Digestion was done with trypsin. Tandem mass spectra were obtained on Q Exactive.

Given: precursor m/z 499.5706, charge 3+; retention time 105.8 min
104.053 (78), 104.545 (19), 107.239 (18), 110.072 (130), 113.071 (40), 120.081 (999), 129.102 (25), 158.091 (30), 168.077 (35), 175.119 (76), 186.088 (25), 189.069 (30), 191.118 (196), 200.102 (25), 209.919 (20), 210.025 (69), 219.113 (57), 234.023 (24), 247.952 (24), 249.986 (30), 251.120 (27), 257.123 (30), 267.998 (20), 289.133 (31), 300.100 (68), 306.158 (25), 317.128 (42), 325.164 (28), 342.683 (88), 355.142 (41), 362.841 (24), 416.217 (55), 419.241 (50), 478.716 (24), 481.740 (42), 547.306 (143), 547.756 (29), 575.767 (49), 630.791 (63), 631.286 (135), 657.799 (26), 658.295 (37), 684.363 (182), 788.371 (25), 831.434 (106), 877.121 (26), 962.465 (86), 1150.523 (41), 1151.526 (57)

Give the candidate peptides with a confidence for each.
FAQGMMFHQLMR 0.99

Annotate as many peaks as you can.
{"120.081": "imm. F", "191.118": "a2", "684.363": "y5", "547.306": "y4", "631.286": "y10-NH3^2+", "110.072": "imm. H", "831.434": "y6", "342.683": "y5^2+", "962.465": "y7", "104.053": "imm. M", "175.119": "y1", "219.113": "b2", "1151.526": "y9 isotope", "416.217": "y6^2+", "419.241": "y3", "575.767": "y9^2+", "317.128": "internal-QGM", "481.740": "y7^2+", "1150.523": "y9", "289.133": "y2-NH3", "158.091": "y1-NH3", "189.069": "internal-GM", "257.123": "internal-AQG", "200.102": "internal-AQ", "306.158": "y2", "186.088": "internal-QG"}

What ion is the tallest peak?
m/z 120.081 corresponds to imm. F, i.e. the immonium ion of phenylalanine.

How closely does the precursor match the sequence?
Calculated m/z: 499.5702; error: +0.9 ppm.

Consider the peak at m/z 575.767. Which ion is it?
The ion observed at m/z 575.767 is y9^2+. It represents the last 9 residues (GMMFHQLMR), charge 2+.